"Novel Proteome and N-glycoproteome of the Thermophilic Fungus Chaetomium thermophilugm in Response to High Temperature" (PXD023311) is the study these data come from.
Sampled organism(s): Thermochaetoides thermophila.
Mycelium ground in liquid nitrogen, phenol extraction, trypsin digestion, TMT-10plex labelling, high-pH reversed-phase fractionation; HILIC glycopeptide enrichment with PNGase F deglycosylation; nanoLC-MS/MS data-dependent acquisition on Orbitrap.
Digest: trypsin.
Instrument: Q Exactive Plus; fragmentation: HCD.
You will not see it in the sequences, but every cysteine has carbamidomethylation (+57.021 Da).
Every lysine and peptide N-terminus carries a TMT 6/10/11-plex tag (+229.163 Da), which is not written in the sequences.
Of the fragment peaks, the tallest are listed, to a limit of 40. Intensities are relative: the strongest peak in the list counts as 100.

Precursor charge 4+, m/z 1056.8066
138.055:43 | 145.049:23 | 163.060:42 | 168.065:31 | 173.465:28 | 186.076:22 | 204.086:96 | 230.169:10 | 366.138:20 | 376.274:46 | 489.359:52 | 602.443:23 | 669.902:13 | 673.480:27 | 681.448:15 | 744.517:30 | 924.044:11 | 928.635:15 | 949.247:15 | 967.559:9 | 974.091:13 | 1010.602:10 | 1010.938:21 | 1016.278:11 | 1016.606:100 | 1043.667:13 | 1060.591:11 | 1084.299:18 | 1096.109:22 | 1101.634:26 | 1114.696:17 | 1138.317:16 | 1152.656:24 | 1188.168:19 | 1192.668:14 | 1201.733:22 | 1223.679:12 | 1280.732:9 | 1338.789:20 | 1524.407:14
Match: LVAN[+1378.4757]GTLPLVVTVHSADAIAALLK via the M+1 peak
Probability: 90%
Mods: an N-glycan of composition HexNAc2Hex6 on N4; Chemical formula: C177[13C]8H314N32[15N]2O75; Monoisotopic mass: 4222.2011 Da; Matched intensity: 67%; Bonds covered: 11 of 23; Organism: Chaetomium thermophilum; Neutral mass: 4223.197 Da (M+1 peak); Stretches of unproven order: L1-L7, P8-V13, A18-I19
Ions assigned:
ion	m/z
Y1³⁺	1016.606
HexNAc	204.086
y2	489.359
y1	376.274
HexNAc fragment	138.055
HexNAc-2H2O	168.065
y5	744.517
y4	673.480
y3	602.443
y10	1201.733
HexNAc-H2O	186.076
HexHexNAc	366.138
y11	1338.789
Y2³⁺	1084.299
y9	1114.696
Y3³⁺	1138.317
y7	928.635
Y1²⁺	1524.407
y11²⁺	669.902
y17²⁺	974.091
y8	1043.667
whole tag	230.169